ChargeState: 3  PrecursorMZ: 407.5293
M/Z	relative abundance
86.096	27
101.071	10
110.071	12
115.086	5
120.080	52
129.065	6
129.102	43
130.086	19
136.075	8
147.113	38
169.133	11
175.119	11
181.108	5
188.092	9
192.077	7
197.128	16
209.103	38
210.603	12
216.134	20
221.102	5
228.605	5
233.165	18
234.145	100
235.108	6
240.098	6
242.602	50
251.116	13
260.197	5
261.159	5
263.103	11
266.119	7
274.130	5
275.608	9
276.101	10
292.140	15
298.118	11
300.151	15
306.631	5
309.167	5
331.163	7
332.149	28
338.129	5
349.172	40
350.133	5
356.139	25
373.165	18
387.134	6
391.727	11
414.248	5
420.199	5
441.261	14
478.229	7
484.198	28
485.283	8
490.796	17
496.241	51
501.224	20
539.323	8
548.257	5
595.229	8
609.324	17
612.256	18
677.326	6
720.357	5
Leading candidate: AHM(+15.99)QQLFDSK - confident
Modified residues: oxidation on M3 | Calculated monoisotopic mass: 1219.5656 Da | Error: +0.4 ppm | Cleavages seen: 8 of 9 | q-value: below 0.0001 | Protein: 60S ribosomal protein L18a (RPL18A, A0A125YSP5) | Position in protein: 144-153 | Observed mass: 1219.566 Da | Residues the ladder does not order: A1-H2
Interpreted peaks:
86.096  Imm-L/I
101.071  Imm-Q
110.071  Imm-H
120.080  Imm-F
129.102  y1-H2O
130.086  y1-NH3
147.113  y1
181.108  a2
209.103  b2
216.134  y2-H2O
233.165  internal-LF-CO
234.145  y2
235.108  internal-FD-CO
242.602  b4²⁺
261.159  internal-LF
263.103  internal-FD
276.101  internal-M(+15.99)Q
292.140  b3-CH4SO
298.118  b5-NH3²⁺
306.631  b5²⁺
331.163  y3-H2O
338.129  b3-H2O
349.172  y3
350.133  internal-FDS
356.139  b3
420.199  b4-CH4SO
478.229  y4-H2O
484.198  b4
496.241  y4
548.257  b5-CH4SO
595.229  b5-NH3
609.324  y5
612.256  b5
720.357  y6-NH3

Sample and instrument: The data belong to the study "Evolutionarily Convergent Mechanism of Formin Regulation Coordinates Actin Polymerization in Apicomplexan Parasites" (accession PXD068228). Taxon: Toxoplasma gondii ME49. Recorded for this sample: strain: ME49; extract: in-gel tryptic digest. Protease for the digest: trypsin. Recorded on Orbitrap Eclipse.